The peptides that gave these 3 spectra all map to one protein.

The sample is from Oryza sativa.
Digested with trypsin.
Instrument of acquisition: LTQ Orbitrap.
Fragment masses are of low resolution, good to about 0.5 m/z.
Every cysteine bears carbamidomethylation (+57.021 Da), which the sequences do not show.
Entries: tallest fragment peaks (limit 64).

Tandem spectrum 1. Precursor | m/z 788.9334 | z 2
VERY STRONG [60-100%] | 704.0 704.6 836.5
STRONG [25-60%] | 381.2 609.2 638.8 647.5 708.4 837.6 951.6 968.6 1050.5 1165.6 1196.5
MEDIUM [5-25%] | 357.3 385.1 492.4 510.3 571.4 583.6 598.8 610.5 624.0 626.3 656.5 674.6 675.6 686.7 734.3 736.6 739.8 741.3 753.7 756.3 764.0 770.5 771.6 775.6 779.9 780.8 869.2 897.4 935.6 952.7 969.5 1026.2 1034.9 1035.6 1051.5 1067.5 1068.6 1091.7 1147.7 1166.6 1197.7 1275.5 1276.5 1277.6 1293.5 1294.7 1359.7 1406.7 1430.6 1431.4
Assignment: AVLQDVDKVVEYAK (confidence 99%)
Annotated peaks: 381.2: y3 | 609.2: y5 | 708.4: y6 | 836.5: y7 | 951.6: y8 | 1050.5: y9 | 1165.6: y10 | 583.6: y10 2+ | 1293.5: y11 | 647.5: y11 2+ | 1406.7: y12 | 704.0: y12 2+ | 753.7: y13 2+ | 626.3: b6 | 741.3: b7 | 968.6: b9 | 1067.5: b10 | 1196.5: b11 | 598.8: b11 2+ | 1359.7: b12 | 1430.6: b13 | 1275.5: y11-H2O | 1276.5: y11-NH3 | 510.3: y4 or b5-NH3 | 779.9: parent-H2O 2+ | 837.6: y7 13C | 952.7: y8 13C | 969.5: b9 13C | 1051.5: y9 13C | 1068.6: b10 13C | 1166.6: y10 13C | 1197.7: b11 13C | 1277.6: y11-NH3 13C | 1294.7: y11 13C | 1431.4: b13 13C

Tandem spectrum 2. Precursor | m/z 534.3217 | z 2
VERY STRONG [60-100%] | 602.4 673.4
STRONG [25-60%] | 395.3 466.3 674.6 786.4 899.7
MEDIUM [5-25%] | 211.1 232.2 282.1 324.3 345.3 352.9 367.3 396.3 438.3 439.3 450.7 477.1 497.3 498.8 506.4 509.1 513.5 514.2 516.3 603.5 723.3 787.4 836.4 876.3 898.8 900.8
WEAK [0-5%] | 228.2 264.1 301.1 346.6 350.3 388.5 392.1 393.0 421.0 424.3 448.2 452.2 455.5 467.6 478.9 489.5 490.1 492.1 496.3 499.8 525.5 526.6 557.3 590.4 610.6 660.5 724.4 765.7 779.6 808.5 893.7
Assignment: APLLAAWLGR (confidence 99%)
Annotated peaks: 232.2: y2 | 345.3: y3 | 602.4: y5 | 673.4: y6 | 786.4: y7 | 899.7: y8 | 450.7: y8 2+ | 498.8: y9 2+ | 282.1: b3 | 395.3: b4 | 466.3: b5 | 723.3: b7 | 836.4: b8 | 514.2: y4-NH3 | 264.1: b3-H2O | 367.3: a4 | 438.3: a5 | 396.3: b4 13C | 603.5: y5 13C | 724.4: b7 13C | 787.4: y7 13C | 900.8: y8 13C

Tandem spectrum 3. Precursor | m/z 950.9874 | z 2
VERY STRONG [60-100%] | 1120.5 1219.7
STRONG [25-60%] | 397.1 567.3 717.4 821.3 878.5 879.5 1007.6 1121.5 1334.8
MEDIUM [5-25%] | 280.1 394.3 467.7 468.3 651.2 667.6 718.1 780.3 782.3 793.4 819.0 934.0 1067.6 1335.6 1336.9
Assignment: [Gln->pyro-Glu]-QTLAAVDVLEGGLKECSK (confidence 99%)
Annotated peaks: 394.3: y3 | 651.2: y5 | 821.3: y7 | 878.5: y8 | 1007.6: y9 | 1120.5: y10 | 1219.7: y11 | 1334.8: y12 | 717.4: y13 2+ | 397.1: b4 | 468.3: b5 | 567.3: b6 | 879.5: y8 13C | 1121.5: y10 13C | 1335.6: y12 13C

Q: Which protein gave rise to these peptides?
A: Glutathione S-transferase (OsJ_32235, Q7G7G1).

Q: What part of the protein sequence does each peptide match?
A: QTLAAVDVLEGGLKECSK (133-150), APLLAAWLGR (192-201), AVLQDVDKVVEYAK (210-223).

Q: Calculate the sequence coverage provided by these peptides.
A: Covered residues: 42/240 (18%).